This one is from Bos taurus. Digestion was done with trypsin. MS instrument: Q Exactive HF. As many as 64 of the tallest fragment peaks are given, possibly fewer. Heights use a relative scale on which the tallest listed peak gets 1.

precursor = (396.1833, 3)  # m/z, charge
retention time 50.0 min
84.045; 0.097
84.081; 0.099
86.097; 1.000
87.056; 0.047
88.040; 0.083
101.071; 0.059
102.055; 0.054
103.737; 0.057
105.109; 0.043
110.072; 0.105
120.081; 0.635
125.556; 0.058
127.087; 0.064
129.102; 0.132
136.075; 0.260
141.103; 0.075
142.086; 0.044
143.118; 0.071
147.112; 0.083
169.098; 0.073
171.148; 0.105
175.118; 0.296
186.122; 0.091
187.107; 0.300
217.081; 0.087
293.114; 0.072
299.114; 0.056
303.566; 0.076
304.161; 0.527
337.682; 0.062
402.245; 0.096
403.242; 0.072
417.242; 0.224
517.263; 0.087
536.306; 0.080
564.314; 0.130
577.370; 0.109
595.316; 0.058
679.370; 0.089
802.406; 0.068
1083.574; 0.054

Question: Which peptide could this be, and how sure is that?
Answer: TDYENFIER
Confidence: very high

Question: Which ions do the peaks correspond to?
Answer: 84.045: E-18 immonium | 86.097: L/I immonium | 87.056: N immonium | 88.040: D immonium | 102.055: E immonium | 120.081: F immonium | 136.075: Y immonium | 175.118: y1 | 217.081: b2 | 293.114: int YE | 304.161: y2 | 417.242: y3 | 564.314: y4